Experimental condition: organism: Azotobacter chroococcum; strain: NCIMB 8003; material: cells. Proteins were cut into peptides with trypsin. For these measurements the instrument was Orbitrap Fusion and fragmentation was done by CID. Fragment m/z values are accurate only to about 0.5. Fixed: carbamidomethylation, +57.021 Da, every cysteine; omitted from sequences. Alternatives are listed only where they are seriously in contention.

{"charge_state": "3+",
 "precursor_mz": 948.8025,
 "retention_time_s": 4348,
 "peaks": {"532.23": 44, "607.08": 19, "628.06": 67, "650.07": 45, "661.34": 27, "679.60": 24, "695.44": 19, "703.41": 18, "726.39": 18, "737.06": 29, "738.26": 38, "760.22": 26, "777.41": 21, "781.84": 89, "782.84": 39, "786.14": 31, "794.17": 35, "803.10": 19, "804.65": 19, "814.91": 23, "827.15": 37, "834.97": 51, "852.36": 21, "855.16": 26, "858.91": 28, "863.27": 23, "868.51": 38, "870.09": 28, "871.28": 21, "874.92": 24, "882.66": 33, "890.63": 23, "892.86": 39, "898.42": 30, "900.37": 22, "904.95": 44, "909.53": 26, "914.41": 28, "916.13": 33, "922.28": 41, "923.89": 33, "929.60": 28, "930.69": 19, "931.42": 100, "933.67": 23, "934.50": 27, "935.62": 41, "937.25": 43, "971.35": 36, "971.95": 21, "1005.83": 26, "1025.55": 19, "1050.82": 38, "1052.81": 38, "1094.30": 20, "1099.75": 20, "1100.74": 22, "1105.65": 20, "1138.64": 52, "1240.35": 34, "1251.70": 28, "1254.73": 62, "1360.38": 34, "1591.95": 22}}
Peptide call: SIAFGTAEGPATIGVM[Oxidation]APGEYEFGTAQR
Reliability: 90%
Other candidates: n/a
Mods: oxidation on M16; Elemental formula: C125H190N32O42S; Monoisotopic mass: 2843.3436 Da; Error: +14.8 ppm; Matched intensity: 24%; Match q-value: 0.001; Observed mass: 2843.386 Da; Residues whose order the peaks leave open: S1-E8, T12-I13, M16-A17, P18-E20, Y21-F23, G24-R28
Peak annotations: y5 532.23, y6-H2O 661.34, y13²⁺ 737.06, b8 777.41, y14²⁺ 786.14, y15²⁺ 814.91, y17²⁺ 922.28, b10 931.42, b20²⁺ 937.25, y8 971.35, y19²⁺ 1005.83, y20-H2O²⁺ 1025.55, y11 1254.73